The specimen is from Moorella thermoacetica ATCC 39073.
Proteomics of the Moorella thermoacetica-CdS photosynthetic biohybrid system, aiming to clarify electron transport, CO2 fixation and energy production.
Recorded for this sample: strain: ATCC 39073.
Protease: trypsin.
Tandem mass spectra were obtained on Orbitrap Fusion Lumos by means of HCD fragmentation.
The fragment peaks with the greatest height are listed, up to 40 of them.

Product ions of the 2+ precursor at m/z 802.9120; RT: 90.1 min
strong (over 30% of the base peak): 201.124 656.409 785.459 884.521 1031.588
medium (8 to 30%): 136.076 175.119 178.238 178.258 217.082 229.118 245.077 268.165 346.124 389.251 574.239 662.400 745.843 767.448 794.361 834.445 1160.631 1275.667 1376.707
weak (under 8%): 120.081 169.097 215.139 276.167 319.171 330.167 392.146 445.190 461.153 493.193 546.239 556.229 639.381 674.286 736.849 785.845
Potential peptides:
- DITDEFVEPAVITR | 99%
Elemental formula: C71H113N17O25
Theoretical neutral mass: 1603.8094 Da
Share of listed intensity explained: 85%
Bonds covered: 10 of 13
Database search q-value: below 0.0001
Measured neutral mass: 1603.809 Da
Order taken from the database: D1-I2, P9-V11
Annotated peaks:
immonium F: 120.081
internal-PA: 169.097
y1: 175.119
a2: 201.124
internal-IT: 215.139
internal-TD: 217.082
b2: 229.118
internal-DE: 245.077
internal-PAV: 268.165
y2: 276.167
b3: 330.167
internal-TDE: 346.124
y3: 389.251
internal-DEF: 392.146
b4: 445.190
internal-TDEF: 493.193
a5: 546.239
b5-H2O: 556.229
b5: 574.239
y6-NH3: 639.381
y6: 656.409
y7-H2O: 767.448
y7: 785.459
y8: 884.521
y9: 1031.588
y10: 1160.631
y11: 1275.667
y12: 1376.707